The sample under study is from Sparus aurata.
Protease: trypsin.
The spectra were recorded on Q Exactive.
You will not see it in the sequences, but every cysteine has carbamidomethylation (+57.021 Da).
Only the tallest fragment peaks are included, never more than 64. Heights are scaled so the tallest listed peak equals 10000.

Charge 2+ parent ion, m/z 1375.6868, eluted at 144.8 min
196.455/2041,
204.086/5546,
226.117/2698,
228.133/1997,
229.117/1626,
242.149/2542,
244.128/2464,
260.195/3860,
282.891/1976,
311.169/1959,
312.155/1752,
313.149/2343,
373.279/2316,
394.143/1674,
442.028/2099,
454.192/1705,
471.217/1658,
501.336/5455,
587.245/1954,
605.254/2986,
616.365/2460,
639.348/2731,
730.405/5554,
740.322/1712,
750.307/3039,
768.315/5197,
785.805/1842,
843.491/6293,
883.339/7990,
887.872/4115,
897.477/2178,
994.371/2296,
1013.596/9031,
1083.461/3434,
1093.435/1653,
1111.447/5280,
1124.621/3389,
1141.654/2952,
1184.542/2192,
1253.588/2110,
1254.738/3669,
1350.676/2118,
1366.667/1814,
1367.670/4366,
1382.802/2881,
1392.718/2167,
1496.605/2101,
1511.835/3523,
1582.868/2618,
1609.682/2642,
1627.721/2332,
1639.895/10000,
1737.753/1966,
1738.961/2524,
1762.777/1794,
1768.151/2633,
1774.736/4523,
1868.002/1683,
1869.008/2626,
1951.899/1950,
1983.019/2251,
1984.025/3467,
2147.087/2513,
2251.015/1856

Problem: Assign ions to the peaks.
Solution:
ion	m/z
y15	1639.895
y9	1013.596
b7	883.339
y7	843.491
y6	730.405
y4	501.336
b9	1111.447
b6	768.315
y2	260.195
y11	1254.738
y13	1511.835
y18 iso1	1984.025
a9	1083.461
y10-NH3	1124.621
b6-H2O	750.307
b5	605.254
y10	1141.654
y12	1382.802
b14	1609.682
y17 iso1	1869.008
y14	1582.868
internal QL	242.149
y16	1738.961
internal DK	244.128
y5	616.365
y3	373.279
b8-H2O	994.371
y18	1983.019
b13	1496.605
internal LN	228.133
b15	1737.753
b5-H2O	587.245
p-H2O++	1366.667
a6	740.322
y17	1868.002
internal LNDQ	471.217
b9-H2O	1093.435
internal EV	229.117

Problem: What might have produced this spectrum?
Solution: [Gln->pyro-Glu]-QYSDKYDEVGAEQLQGLLNDQILK (high, 90%)

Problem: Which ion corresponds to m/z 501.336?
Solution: It is y4 at m/z 501.336: the last 4 residues (QILK), charge 1+.